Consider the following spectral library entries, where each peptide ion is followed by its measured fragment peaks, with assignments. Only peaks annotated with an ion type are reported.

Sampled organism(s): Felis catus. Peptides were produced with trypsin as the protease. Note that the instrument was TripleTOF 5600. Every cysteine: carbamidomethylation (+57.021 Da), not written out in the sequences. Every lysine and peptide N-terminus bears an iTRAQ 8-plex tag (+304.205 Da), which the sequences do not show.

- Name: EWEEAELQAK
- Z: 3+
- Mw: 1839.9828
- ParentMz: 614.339
mass int Ion
1078.514 55 b6
949.450 38 b5
878.419 45 b4
763.494 20 y4
721.377 21 a3
633.386 32 y3-17
632.402 21 y3-18
620.339 45 b2
522.347 100 y2
451.321 94 y1
434.252 51 b1
102.055 14 Imm-E
Confidence: 90%

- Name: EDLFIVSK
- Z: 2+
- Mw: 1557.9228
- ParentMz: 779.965
mass int Ion
1021.593 31 b6
1010.669 13 y6
922.501 40 b5
904.526 13 b5-18
897.566 15 y5
809.441 55 b4
662.375 29 b3
637.425 33 y3
549.280 100 b2
538.345 39 y2
451.316 73 y1
434.255 65 b1
305.215 25 tag ion
Confidence: 99%

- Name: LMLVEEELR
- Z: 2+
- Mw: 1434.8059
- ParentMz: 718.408
mass int Ion
1148.633 18 b7
1019.585 18 b6
1018.526 30 y8
887.492 22 y7
774.406 25 y6
549.338 73 b2
546.282 27 y4
418.299 100 b1
417.245 23 y3
390.295 22 a1
305.215 30 tag ion
288.202 83 y2
271.177 16 y2-17
175.120 80 y1
158.092 27 y1-17
Confidence: 99%

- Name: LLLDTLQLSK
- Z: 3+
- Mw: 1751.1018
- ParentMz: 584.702
mass int Ion
973.622 22 b6
860.528 40 b5
842.529 27 b5-18
779.489 14 y4
762.476 16 y4-17
759.498 51 b4
651.445 23 y3
644.466 22 b3
538.349 71 y2
531.387 56 b2
451.316 90 y1
418.289 100 b1
390.303 19 a1
305.210 68 tag ion
Confidence: 99%